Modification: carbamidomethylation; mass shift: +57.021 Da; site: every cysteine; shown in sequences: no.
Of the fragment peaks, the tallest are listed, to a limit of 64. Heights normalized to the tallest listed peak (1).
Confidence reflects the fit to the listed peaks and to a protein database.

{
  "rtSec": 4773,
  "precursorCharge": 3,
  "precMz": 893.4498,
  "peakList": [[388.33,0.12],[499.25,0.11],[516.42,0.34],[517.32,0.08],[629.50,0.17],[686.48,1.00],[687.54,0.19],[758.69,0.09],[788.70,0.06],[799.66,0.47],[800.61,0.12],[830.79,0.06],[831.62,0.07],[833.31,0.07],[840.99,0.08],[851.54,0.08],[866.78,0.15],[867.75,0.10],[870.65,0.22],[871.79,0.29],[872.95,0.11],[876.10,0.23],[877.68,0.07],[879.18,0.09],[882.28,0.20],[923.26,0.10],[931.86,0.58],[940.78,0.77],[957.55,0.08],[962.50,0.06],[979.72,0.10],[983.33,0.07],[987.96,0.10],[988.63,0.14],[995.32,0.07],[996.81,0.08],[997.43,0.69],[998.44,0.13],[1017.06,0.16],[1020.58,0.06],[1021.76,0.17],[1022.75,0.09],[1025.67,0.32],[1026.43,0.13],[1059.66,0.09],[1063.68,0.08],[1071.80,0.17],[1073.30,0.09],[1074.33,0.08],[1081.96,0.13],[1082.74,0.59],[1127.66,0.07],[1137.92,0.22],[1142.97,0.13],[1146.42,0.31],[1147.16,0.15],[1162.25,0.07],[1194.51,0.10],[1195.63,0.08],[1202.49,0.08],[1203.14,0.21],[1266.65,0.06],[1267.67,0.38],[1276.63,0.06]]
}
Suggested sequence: EFEMSNLQSKIEDEQAIGIQLQK 0.99
Chemical formula: C115H188N30O41S; Theoretical neutral mass: 2677.3269 Da; Precursor error: +0.3 ppm; Share of listed intensity explained: 48%; Bond coverage: 11 of 22; From protein: Myosin-2 (Myh2, G3UW82); Residues: 1091-1113; Order not fixed by the main ion series: E1-E3, S5-L7, Q8-D13, L21-K23
Explained peaks: y3 (388.33) | y4 (516.42) | y4 M+1 (517.32) | y5 (629.50) | y6 (686.48) | y6 M+1 (687.54) | y20 3+ (758.69) | y7 (799.66) | y7 M+1 (800.61) | b14 2+ (840.99) | b7 (851.54) | y8 (870.65) | b16 2+ (940.78) | b8-NH3 (962.50) | b17 2+ (997.43) | b18 2+ (1025.67) | y19 2+ (1071.80) | b19-H2O 2+ (1073.30) | b19 2+ (1081.96) | y10 (1127.66) | b20 2+ (1146.42)

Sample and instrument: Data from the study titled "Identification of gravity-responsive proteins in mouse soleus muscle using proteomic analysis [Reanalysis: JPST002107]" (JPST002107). Organism of origin: Mus musculus. The peptides come from proteins digested with trypsin. Instrument: LTQ Orbitrap Elite (fragmentation by CID). Fragments were measured at unit resolution, so match them within 0.5 m/z.